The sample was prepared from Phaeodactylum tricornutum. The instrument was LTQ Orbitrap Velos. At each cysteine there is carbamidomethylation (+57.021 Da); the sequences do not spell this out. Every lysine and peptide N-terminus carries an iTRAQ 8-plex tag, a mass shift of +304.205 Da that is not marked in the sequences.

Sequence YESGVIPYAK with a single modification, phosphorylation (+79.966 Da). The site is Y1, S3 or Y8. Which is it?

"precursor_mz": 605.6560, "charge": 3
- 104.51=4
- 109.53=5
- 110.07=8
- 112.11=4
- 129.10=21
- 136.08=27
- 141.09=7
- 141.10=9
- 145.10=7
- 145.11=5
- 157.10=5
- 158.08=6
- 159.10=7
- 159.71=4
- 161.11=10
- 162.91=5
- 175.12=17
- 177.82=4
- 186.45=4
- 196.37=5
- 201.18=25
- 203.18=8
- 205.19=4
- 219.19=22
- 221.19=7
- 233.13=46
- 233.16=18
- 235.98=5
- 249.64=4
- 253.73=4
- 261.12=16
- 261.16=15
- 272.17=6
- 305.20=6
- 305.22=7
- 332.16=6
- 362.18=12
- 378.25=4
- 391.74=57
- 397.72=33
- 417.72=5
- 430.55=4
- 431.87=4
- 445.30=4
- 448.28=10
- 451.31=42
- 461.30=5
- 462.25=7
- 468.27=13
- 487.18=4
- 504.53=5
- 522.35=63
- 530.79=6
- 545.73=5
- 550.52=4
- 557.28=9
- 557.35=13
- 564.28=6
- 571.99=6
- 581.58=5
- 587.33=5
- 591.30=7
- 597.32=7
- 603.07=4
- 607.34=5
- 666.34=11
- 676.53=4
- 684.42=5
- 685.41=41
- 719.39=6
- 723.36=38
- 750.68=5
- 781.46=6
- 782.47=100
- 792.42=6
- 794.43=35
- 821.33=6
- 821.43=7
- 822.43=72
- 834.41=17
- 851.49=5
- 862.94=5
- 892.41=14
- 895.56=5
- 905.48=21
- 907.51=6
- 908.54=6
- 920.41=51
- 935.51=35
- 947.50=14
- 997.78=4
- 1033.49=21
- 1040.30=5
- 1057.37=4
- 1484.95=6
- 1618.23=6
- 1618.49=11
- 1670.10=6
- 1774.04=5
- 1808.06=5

Evidence: b1 at 468.27 and b2 at 597.32. Fits S3. Does not fit Y1. Take y4++ at 391.74, y4 at 782.47 and b5 at 920.41: this evidence fits S3 and not Y8. The site is S3, and the peptide is written YES(ph)GVIPYAK.

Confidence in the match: secure
Assigned peaks: 129.10 = internal GV-CO, 136.08 = imm. Y, 157.10 = internal GV, 233.13 = internal PY-CO, 261.12 = internal PY, 305.22 = whole tag, 332.16 = internal PYA, 391.74 = y4++, 448.28 = y5++, 451.31 = y1, 468.27 = b1, 522.35 = y2, 597.32 = b2, 666.34 = b3-H3PO4, 685.41 = y3, 723.36 = b4-H3PO4, 782.47 = y4, 821.33 = b4, 822.43 = b5-H3PO4, 892.41 = a5, 895.56 = y5, 920.41 = b5, 935.51 = b6-H3PO4, 1033.49 = b6